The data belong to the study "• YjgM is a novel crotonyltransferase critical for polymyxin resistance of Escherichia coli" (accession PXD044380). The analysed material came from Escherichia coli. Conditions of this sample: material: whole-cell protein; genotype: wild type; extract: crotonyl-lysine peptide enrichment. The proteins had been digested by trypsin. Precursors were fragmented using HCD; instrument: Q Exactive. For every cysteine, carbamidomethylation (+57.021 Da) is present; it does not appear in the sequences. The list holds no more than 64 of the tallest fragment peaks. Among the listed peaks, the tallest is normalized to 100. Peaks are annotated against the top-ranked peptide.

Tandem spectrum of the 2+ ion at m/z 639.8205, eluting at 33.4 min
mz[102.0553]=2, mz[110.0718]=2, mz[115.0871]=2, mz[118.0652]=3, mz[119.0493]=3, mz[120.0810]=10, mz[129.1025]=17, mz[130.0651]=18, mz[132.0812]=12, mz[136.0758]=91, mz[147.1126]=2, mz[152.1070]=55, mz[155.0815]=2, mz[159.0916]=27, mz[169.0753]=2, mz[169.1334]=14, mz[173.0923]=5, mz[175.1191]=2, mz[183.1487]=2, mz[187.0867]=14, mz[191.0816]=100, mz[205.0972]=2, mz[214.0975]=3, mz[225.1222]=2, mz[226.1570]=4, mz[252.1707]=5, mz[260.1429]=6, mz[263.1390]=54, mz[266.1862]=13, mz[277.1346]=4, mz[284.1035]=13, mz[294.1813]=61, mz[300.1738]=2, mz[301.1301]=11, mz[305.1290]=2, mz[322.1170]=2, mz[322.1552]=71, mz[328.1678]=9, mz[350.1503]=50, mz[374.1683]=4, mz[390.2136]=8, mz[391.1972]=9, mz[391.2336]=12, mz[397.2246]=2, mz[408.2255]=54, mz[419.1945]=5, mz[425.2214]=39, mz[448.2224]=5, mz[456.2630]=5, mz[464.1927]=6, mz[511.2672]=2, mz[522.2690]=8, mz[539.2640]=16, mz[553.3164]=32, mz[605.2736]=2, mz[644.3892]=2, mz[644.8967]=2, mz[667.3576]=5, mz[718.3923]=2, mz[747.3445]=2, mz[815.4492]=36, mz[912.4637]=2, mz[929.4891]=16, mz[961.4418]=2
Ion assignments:
y2: 263.1390
y3: 391.2336
y4: 522.2690
y5: 718.3923
y6: 815.4492
y6^2: 408.2255
y7: 929.4891
b2: 350.1503
b3: 464.1927
y7-17: 912.4637
a2: 322.1552
int(KP): 226.1570
int(MK): 260.1429
int(PK(cr)-28): 266.1862
int(PK(cr)): 294.1813
int(K(cr)M-28): 300.1738
int(WN): 301.1301
int(K(cr)M): 328.1678
int(PK(cr)M): 425.2214
int(K(cr)MK): 456.2630
int(NPK(cr)M): 539.2640
int(PK(cr)MK): 553.3164
imm F: 120.0810
imm Y: 136.0758
imm W: 159.0916
First choice: YWNPK(cr)MKPF
Confidence: 90%
Mods: crotonylation on K5; Calculated monoisotopic mass: 1277.6267 Da; Mass error: -0.2 ppm; Intensity explained: 65%; Organism: Escherichia coli; Neutral mass: 1277.626 Da